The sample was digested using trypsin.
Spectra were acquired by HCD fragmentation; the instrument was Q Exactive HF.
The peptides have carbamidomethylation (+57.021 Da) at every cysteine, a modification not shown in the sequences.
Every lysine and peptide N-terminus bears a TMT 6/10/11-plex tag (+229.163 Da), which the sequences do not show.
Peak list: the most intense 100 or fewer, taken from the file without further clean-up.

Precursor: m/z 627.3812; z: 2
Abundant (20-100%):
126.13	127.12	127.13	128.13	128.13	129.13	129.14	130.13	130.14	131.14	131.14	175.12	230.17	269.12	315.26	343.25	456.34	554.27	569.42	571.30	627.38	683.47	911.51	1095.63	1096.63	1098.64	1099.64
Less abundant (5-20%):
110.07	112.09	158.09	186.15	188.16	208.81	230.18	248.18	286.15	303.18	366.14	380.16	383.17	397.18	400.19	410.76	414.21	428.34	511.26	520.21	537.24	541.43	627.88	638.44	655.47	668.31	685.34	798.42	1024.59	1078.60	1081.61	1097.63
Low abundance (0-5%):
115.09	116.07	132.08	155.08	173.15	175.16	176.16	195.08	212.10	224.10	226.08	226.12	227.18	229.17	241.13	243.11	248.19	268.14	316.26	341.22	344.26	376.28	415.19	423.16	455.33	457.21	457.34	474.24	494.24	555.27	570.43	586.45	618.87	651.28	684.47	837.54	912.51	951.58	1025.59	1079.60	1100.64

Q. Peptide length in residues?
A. Length: 9 residues.

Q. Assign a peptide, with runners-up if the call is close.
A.
* LLLNPGNQR (very high)

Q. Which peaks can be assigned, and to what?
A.
175.12: y1
303.18: y2
474.24: y4
571.30: y5
286.15: y5++
685.34: y6
798.42: y7
911.51: y8
343.25: b1
456.34: b2
569.42: b3
683.47: b4
837.54: b6
951.58: b7
158.09: y1-NH3
400.19: y3-NH3
457.21: y4-NH3
554.27: y5-NH3
668.31: y6-NH3
315.26: a1
428.34: a2
541.43: a3
655.47: a4
618.87: parent-NH3++
627.38: parent++
155.08: internal-PG
212.10: internal-NP
227.18: internal-LL
243.11: internal-NQ
269.12: internal-NPG
341.22: internal-LLN
383.17: internal-NPGN
397.18: internal-PGNQ
112.09: imm R-NH3
230.17: whole tag
126.13: reporter
127.12: reporter
127.13: reporter
128.13: reporter
128.13: reporter
129.13: reporter
129.14: reporter
130.13: reporter
130.14: reporter
131.14: reporter
131.14: reporter
316.26: a1 iso1
344.26: b1 iso1
457.34: b2 iso1
555.27: y5-NH3 iso1
570.43: b3 iso1
627.88: parent++ iso1
684.47: b4 iso1
912.51: y8 iso1

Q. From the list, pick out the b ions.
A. b1, b2, b3, b4, b6 and b7.

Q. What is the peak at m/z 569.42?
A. At m/z 569.42 the ion is b3, which denotes the first 3 residues (LLL), charge 1+.

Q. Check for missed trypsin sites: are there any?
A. There are none.